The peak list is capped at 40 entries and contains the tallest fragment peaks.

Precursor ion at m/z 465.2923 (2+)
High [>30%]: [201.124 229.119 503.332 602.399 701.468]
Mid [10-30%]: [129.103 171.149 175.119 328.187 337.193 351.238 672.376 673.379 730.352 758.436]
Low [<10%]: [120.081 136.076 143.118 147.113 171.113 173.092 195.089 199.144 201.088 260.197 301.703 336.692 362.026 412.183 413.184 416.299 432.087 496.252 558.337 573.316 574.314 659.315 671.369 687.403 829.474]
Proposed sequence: DIVVSIKR
Estimated probability: 99%
Next best: nothing close
Elemental formula: C41H76N12O12
Explained intensity: 66%
Bond coverage: 5 of 7
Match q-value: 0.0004
From protein: Methyl-accepting chemotaxis protein (VC_0098, Q9KVP3)
Protein's organism: Vibrio cholerae
Precursor neutral mass: 928.570 Da
Labelled peaks:
201.12,a2
602.40,y5
701.47,y6
503.33,y4
229.12,b2
351.24,y6^2
328.19,b3
175.12,y1
171.15,internal VV-CO
301.70,y5^2
416.30,y3
199.14,internal VV

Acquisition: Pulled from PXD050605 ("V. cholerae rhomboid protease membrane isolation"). The specimen is from Vibrio cholerae O1 biovar El Tor str. N16961. Experimental condition: strain: N16961; material: membrane fraction; fraction: gel band 10. Proteins were proteolysed with trypsin. Instrument | Orbitrap Fusion Lumos.